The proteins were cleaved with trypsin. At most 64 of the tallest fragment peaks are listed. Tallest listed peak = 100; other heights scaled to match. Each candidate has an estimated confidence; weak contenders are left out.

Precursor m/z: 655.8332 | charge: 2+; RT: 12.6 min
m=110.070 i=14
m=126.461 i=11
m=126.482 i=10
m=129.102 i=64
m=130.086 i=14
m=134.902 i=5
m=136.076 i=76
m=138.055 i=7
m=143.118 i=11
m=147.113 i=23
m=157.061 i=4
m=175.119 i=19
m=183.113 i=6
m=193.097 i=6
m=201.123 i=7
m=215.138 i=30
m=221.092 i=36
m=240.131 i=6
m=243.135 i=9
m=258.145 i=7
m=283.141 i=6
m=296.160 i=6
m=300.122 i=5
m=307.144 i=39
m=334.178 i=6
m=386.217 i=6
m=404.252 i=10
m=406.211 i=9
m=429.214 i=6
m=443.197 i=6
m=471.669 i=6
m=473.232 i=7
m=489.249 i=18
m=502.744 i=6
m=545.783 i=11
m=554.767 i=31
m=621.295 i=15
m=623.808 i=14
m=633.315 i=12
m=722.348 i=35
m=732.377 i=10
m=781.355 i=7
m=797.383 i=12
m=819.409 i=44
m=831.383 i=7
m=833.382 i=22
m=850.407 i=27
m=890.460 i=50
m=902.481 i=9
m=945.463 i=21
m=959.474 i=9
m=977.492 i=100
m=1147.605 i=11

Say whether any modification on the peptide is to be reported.
No, nothing to report.

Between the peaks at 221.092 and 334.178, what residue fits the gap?
A residue mass of 113.084, that of leucine or isoleucine (L/I), matches the observed gap of 113.086.

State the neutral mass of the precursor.
1309.652 Da, found by subtracting 1.00728 from the m/z and multiplying the difference by 2.

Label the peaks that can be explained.
147.113: y1
404.252: y3
633.315: y5
732.377: y6
819.409: y7
890.460: y8
977.492: y9
489.249: y9(2+)
545.783: y10(2+)
1147.605: y11
221.092: b2
334.178: b3
129.102: y1-H2O
130.086: y1-NH3
258.145: y2-H2O
959.474: y9-H2O
193.097: a2
183.113: IS-H2O internal
201.123: IS internal
136.076: immonium Y

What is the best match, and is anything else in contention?
YGISASVNDKEK, 99%

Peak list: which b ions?
b2 and b3.

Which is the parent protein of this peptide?
Sterol 3-beta-glucosyltransferase (SMACR_08632, A0A8S8ZMX6), residues 424 to 435.